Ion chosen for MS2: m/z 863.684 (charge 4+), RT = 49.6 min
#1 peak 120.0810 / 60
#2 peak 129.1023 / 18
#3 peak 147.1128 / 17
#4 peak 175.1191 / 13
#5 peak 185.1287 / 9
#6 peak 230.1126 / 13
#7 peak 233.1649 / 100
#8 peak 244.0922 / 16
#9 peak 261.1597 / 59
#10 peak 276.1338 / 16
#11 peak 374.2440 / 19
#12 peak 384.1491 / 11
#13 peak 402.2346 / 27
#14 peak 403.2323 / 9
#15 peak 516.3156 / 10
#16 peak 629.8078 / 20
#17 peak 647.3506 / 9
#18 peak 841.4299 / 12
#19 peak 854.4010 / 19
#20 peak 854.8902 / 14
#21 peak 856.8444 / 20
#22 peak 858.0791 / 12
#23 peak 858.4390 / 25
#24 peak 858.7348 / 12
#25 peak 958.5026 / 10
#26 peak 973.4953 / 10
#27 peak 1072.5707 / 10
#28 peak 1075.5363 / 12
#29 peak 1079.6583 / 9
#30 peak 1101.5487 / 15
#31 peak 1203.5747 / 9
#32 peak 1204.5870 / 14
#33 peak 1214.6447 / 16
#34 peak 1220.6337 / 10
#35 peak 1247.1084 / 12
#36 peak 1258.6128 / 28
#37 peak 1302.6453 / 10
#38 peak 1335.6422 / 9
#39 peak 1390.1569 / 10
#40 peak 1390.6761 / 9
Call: FILATQSAQAFLDQHGHNLTPEEQQMLQQK - 0.60
Annotated peaks: 147.1128: y1 | 403.2323: y3 | 516.3156: y4 | 647.3506: y5 | 1258.6128: y10 | 629.8078: y10(2+) | 261.1597: b2 | 374.2440: b3 | 129.1023: y1-H2O | 233.1649: a2 | 185.1287: internal LA | 230.1126: internal TQ | 244.0922: internal DQ | 120.0810: Imm-F

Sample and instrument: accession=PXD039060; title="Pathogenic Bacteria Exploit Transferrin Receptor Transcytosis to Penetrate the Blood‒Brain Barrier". The sample material stems from Homo sapiens. Experimental condition: strain: HBMEC (human brain microvascular endothelial cells). For digestion, trypsin was used. Note that the data were acquired on Q Exactive HF with HCD fragmentation.